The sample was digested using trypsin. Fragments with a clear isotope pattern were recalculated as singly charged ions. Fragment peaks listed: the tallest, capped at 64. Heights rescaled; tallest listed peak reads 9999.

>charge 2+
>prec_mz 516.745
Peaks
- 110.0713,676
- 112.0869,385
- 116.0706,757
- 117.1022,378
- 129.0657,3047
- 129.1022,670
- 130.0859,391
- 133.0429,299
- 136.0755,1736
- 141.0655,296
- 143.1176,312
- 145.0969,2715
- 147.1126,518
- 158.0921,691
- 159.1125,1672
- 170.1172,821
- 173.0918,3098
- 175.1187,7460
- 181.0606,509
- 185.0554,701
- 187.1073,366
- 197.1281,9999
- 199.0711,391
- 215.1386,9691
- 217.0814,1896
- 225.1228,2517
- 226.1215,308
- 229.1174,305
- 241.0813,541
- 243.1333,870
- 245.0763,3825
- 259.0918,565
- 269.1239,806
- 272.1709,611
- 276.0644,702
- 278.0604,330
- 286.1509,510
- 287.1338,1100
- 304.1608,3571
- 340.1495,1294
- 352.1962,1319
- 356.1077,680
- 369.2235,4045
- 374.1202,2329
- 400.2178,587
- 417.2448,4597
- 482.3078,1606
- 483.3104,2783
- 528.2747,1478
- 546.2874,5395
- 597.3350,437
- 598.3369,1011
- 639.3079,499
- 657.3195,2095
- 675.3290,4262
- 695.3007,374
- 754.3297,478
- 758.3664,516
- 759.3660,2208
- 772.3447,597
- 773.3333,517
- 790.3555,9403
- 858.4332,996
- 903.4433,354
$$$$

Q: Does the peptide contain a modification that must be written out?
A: The answer is no.

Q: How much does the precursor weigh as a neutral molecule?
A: Result 1031.475 Da; calc: (m/z − 1.00728) × 2.

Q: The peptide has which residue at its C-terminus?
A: Arginine, i.e. R.

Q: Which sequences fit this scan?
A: EIDEEIER (99%)

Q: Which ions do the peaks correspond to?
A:
- immonium R-NH3, 112.0869
- y_1-NH3, 158.0921
- y_1, 175.1187
- a_2, 215.1386
- int DE-CO, 217.0814
- b_2-H2O, 225.1228
- int ID, 229.1174
- int EE-H2O, 241.0813
- b_2, 243.1333
- int DE, 245.0763
- int EE, 259.0918
- y_2-H2O, 286.1509
- y_2-NH3, 287.1338
- y_2, 304.1608
- b_3-H2O, 340.1495
- int DEE-H2O, 356.1077
- int DEE, 374.1202
- y_3-NH3, 400.2178
- y_3, 417.2448
- y_4-H2O, 528.2747
- y_4, 546.2874
- y_5-H2O, 657.3195
- y_5, 675.3290
- y_6-H2O, 772.3447
- y_6-NH3, 773.3333
- y_6, 790.3555
- y_7, 903.4433

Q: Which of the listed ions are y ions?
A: y1, y2, y3, y4, y5, y6 and y7.

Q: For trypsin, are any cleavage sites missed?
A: Zero missed sites.

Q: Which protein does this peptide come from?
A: Stromal membrane-associated protein 1 (LOC118277361, A0A9R0EQE2, Spodoptera frugiperda), residues 146 to 153 (not unique: other genes encoding it, 3).

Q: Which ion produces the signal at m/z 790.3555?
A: The annotation at m/z 790.3555 is y_6, which stands for the last 6 residues (DEEIER), charge 1+.